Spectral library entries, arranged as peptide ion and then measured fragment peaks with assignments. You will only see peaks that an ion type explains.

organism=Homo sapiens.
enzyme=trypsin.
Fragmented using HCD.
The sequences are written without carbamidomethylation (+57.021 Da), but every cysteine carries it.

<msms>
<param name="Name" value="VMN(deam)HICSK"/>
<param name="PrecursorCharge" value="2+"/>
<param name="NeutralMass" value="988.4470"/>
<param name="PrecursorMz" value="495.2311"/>
<mass>104.053 110.072 129.103 147.113 203.121 225.098 231.116 234.145 251.151 253.093 322.663 366.177 371.171 380.177 394.176 436.692 445.697 486.225 507.260 526.208 644.320 741.336 759.347 872.378 890.387</mass>
<RelativeIntensity>17.3 17.9 15.6 11.3 97.4 9.3 11.8 10.7 8.9 11.6 11.8 7.2 14.4 30.7 41.8 17.6 43.8 8.6 31.9 7.4 27.9 12.9 100.0 7.4 36.1</RelativeIntensity>
<ann>"immonium M" "immonium H" "y1-H2O+" "y1+" "a2+" "int N(deam)H-CO" "b2+" "y2+" "int HI" "int N(deam)H" "y5++" "int N(deam)HI" "y6-H2O++" "y6++" "y3+" "y7-H2O++" "y7++" "prec-H2O++" "y4+" "int N(deam)HIC" "y5+" "y6-H2O+" "y6+" "y7-H2O+" "y7+"</ann>
</msms>
Certainty: 99%

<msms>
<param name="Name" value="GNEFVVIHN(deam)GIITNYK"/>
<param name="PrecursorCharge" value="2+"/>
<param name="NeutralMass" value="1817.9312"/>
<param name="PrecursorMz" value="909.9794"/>
<mass>110.072 120.082 129.103 130.087 136.077 147.114 172.073 284.090 301.116 310.178 424.221 431.159 448.184 519.260 525.272 530.225 530.779 547.253 638.352 646.326 808.461 878.458 900.979 901.487 923.490 1060.546 1173.630 1272.700</mass>
<RelativeIntensity>67.9 58.6 90.5 35.3 81.4 61.2 53.4 26.2 88.3 43.6 23.6 30.9 44.9 22.3 42.1 32.0 28.8 49.5 22.9 32.2 45.5 25.4 26.9 33.4 77.3 100.0 63.9 55.3</RelativeIntensity>
<ann>"immonium H" "immonium F" "y1-H2O+" "y1-NH3+" "immonium Y" "y1+" "b2+" "b3-NH3+" "b3+" "y2+" "y3+" "b4-NH3+" "b4+" "a5+" "y4+" "b5-NH3+" "y9++" "b5+" "y5+" "b6+" "y7+" "b8-H2O+" "prec-H2O++" "prec-H2O++ 13C" "y8+" "y9+" "y10+" "y11+"</ann>
</msms>
Certainty: 99%

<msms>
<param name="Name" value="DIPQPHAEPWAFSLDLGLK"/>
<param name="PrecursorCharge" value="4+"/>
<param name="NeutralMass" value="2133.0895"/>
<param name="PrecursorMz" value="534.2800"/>
<mass>120.082 147.114 159.093 201.125 226.120 229.120 235.123 256.146 284.142 286.143 306.158 317.221 355.179 430.306 435.202 460.235 531.272 532.258 545.334 623.849 658.419 660.316 745.451 892.522 963.558</mass>
<RelativeIntensity>34.6 4.4 6.4 100.0 16.7 13.2 8.1 8.9 10.2 3.6 3.8 9.5 5.1 18.1 14.1 5.0 5.2 4.6 16.4 3.8 14.5 25.3 39.4 24.5 15.1</RelativeIntensity>
<ann>"immonium F" "y1+" "immonium W" "a2+" "int PQ" "b2+" "int PH" "int PW-CO" "int PW" "int DLG" "int PHA" "y3+" "int PWA" "y4+" "int PHAE" "int PQPH" "int PQPHA" "int PHAEP" "y5+" "y11++" "y6+" "int PQPHAE" "y7+" "y8+" "y9+"</ann>
</msms>
Certainty: 90%